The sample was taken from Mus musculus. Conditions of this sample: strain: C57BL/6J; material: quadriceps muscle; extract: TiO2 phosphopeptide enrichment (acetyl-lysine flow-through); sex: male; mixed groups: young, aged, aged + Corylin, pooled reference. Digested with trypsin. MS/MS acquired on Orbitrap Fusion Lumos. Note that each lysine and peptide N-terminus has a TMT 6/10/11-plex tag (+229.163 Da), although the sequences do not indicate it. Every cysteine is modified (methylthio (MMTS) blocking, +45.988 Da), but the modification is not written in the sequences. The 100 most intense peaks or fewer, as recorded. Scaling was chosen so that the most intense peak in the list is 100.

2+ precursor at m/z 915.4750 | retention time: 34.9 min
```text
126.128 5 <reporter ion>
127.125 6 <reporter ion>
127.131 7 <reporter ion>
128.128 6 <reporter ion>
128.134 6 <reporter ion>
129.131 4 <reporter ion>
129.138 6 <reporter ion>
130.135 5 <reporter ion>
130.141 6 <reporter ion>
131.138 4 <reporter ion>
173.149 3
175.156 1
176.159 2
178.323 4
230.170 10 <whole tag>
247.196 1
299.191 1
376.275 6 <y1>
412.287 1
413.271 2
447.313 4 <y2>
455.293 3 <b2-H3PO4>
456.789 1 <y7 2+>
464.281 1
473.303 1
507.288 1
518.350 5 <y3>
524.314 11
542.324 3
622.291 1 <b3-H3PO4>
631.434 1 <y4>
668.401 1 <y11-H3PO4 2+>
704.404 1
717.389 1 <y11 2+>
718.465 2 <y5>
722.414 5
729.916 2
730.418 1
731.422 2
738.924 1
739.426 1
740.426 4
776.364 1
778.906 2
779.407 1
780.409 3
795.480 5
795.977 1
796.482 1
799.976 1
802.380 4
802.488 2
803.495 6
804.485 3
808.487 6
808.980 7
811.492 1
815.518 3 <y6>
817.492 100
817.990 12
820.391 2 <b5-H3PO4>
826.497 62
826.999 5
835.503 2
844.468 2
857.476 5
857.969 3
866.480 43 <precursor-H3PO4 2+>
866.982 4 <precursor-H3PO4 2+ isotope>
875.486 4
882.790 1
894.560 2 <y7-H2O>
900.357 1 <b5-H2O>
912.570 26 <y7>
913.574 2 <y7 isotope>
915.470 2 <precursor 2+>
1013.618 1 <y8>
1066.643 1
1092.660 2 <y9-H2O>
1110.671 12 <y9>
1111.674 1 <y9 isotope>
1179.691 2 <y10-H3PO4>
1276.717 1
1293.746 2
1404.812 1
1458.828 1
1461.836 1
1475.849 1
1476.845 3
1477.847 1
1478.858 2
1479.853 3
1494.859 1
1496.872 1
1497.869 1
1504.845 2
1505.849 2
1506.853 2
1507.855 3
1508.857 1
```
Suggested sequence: S(ph)RS(ph)PTPPSIAAK
Confidence: very likely
PTMs: phosphorylation on S1 and phosphorylation on S3; Calculated mass: 1828.9255 Da; Precursor mass error: +5.4 ppm; Intensity explained: 38%; Cleavages seen: 10 of 11; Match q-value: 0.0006; From protein: Titin (Ttn, A2ASS6); Measured neutral mass: 1828.935 Da; Order not shown by the fragments: R2-S3